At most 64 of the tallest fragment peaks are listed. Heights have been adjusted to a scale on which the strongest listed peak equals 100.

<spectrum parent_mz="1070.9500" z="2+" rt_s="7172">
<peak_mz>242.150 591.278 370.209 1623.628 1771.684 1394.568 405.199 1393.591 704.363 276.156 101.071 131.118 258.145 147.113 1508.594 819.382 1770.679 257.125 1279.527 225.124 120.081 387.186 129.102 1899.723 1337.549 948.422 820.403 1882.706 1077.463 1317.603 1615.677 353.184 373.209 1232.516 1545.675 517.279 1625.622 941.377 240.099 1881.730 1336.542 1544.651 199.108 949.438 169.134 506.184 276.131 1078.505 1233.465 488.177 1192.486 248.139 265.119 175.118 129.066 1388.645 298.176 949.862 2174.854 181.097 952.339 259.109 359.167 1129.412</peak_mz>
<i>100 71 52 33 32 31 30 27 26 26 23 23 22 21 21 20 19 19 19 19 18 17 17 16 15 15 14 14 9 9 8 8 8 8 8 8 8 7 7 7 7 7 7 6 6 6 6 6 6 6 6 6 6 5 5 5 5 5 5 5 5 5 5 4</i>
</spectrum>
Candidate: IQQFDDGGSDEEDIWEEK at M+1 (confidence 0.90)
Modifications: none
Calculated monoisotopic mass: 2138.8916 Da
Bonds covered: 16 of 17
Taxon: Homo sapiens
Order not shown by the fragments: I1-Q2
Fragment assignments: immonium Q = 101.071 | immonium F = 120.081 | y1-H2O = 129.102 | y1 = 147.113 | b2-NH3 = 225.124 | b2 = 242.150 | int(QQ) = 257.125 | y2-H2O = 258.145 | y2 = 276.156 | b3-NH3 = 353.184 | b3 = 370.209 | y3-H2O = 387.186 | y3 = 405.199 | b4 = 517.279 | y4 = 591.278 | y5 = 704.363 | y6 = 819.382 | y16-NH3++ = 941.377 | b9 = 948.422 | y8 = 1077.463 | b11 = 1192.486 | y10 = 1279.527 | y11 = 1336.542 | y11 isotope = 1337.549 | y12 = 1393.591 | y13 = 1508.594 | y14 = 1623.628 | y15 = 1770.679 | y15 isotope = 1771.684 | y16-NH3 = 1881.730

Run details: The sample was obtained from Homo sapiens. Experimental condition: strain: MCF7; material: cell line. Proteins were subjected to digestion with trypsin. Dissociation method: HCD.